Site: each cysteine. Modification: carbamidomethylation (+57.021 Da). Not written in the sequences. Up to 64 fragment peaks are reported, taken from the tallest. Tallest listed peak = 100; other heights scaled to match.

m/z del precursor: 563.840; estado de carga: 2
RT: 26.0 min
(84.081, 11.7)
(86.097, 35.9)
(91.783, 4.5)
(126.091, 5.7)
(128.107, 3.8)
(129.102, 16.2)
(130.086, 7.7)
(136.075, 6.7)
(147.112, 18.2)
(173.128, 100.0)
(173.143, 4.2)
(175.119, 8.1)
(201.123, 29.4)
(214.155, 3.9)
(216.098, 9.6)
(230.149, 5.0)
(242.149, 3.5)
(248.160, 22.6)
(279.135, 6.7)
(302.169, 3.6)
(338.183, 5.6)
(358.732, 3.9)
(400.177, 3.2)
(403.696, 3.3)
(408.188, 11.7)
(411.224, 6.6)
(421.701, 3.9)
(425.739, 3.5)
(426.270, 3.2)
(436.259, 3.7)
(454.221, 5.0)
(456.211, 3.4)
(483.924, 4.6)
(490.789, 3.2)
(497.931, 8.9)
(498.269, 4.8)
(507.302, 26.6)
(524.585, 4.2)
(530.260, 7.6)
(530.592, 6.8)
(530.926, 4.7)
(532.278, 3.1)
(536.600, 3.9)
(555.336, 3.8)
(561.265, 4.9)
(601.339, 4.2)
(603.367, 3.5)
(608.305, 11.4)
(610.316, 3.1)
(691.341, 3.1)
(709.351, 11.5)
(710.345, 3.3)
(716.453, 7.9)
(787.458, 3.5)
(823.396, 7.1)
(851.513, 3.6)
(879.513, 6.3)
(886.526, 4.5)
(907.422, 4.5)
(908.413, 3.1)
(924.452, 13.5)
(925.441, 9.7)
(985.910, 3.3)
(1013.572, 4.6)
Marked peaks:
mz,ion
147.112,y1 +K
248.160,y2 +T
411.224,y3 +Y
1013.572,y8
507.302,y8 2+
603.367,b5
716.453,b6 +L
358.732,b6 2+
879.513,b7 +Y
490.789,b8 2+ +T
129.102,y1-H2O
130.086,y1-NH3
230.149,y2-H2O
555.336,prec-NH3 2+
84.081,immonium K-NH3
86.097,immonium L/I
136.075,immonium Y
Candidate peptides:
1. IPVRHLYTK	99%
Chemical formula: C53H87N15O12
Calculated monoisotopic mass: 1125.6659 Da
Backbone bonds with an ion: 5 of 8
Protein: Heterogeneous nuclear ribonucleoprotein U (Hnrnpu, Q8VEK3)
Position in protein: 320-328
Precursor neutral mass: 1125.665 Da
Order not shown by the fragments: P2-H5
Likely interfering peptide: SITNTTVCTK (2+), giving b2 201.123, b3 302.169, y3 408.188, y5 608.305, y6 709.351, y7 823.396

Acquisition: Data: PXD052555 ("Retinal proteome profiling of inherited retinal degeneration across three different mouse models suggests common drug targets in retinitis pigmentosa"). Species: Mus musculus. The sample: material: retina; genotype: wild type; health: healthy; time: postnatal day 38; setting: dark rearing to postnatal day 28, then cyclic light rearing for 9 days; sex: female. Digestion of the proteins employed trypsin. Acquired on Q Exactive with HCD.